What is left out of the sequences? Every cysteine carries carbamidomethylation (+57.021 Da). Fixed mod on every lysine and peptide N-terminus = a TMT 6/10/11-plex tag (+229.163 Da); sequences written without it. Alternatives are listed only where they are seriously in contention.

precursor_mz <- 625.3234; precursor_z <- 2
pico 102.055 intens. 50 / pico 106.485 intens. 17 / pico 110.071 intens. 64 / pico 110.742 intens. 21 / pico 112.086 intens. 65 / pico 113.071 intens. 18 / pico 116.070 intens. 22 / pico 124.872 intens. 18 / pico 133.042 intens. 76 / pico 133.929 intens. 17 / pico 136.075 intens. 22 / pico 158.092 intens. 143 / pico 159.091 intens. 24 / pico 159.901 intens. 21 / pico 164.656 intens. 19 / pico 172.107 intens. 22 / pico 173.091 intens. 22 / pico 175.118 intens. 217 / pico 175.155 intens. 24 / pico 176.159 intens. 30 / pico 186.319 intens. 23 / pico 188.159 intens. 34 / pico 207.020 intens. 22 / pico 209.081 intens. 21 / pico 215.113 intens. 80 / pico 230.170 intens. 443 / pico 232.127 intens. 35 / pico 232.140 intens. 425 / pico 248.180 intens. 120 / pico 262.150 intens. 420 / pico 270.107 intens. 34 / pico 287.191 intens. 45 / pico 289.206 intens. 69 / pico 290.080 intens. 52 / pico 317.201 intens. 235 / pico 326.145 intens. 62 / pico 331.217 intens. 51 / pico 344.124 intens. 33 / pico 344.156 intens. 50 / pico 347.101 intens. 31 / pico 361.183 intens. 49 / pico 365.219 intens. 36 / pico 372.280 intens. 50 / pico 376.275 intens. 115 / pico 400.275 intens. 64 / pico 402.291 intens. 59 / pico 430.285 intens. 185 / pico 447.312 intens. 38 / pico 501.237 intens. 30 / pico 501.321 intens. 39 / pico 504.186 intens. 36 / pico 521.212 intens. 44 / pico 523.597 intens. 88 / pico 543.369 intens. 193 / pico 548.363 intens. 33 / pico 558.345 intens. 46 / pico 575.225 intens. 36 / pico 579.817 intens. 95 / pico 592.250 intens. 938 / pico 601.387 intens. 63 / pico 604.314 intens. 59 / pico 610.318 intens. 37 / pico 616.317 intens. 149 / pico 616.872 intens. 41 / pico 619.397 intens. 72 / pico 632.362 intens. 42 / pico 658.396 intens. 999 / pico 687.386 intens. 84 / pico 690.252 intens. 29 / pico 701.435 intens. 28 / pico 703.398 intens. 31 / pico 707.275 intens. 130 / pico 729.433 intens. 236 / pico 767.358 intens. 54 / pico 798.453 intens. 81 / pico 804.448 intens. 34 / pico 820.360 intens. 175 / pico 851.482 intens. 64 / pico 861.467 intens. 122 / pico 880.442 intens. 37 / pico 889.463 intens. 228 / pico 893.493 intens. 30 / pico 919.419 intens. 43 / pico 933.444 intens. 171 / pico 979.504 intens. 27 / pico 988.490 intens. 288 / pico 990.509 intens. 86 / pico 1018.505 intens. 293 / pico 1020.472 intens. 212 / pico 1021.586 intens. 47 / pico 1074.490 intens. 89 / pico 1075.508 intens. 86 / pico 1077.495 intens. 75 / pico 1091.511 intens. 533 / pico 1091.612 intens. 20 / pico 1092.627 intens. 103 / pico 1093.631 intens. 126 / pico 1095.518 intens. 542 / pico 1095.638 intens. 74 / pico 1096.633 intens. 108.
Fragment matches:
- 658.396: b4
- 592.250: y5
- 230.170: intact tag
- 232.140: y2
- 1018.505: b7
- 729.433: b5
- 317.201: b1
- 889.463: b6
- 175.118: y1
- 543.369: b3
- 430.285: b2
- 820.360: y7
- 933.444: y8
- 616.317: p-H2O^2
- 158.092: y1-NH3
- 707.275: y6
- 861.467: a6
- 990.509: a7
- 215.113: y2-NH3
- 133.042: imm. C(cam)
- 289.206: a1
- 112.086: imm. R-NH3
- 402.291: a2
- 290.080: int. CE
- 102.055: imm. E
- 344.156: y3-NH3
- 361.183: y3
- 521.212: y4
- 504.186: y4-NH3
- 575.225: y5-NH3
- 347.101: int. DAC
- 690.252: y6-NH3
- 701.435: a5
Candidates:
1) SLLDACEGR - 0.99
Mods: only the fixed ones; Theoretical neutral mass: 1248.6335 Da; Precursor error: -1.0 ppm; Share of listed intensity explained: 55%; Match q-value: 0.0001; Neutral mass: 1248.632 Da; Order not shown by the fragments: none
Looks chimeric with: GITMATAK [z=2] - y1 376.275, b2 400.275, y2 447.312, b3 501.321, y3 548.363, y4 619.397, b4 632.362, b5 703.398, b6 804.448, y6 851.482

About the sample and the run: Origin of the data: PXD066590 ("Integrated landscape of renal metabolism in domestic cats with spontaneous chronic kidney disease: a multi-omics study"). Sample origin: Felis catus. Proteolysis was carried out with trypsin. Which instrument? Orbitrap Fusion Lumos.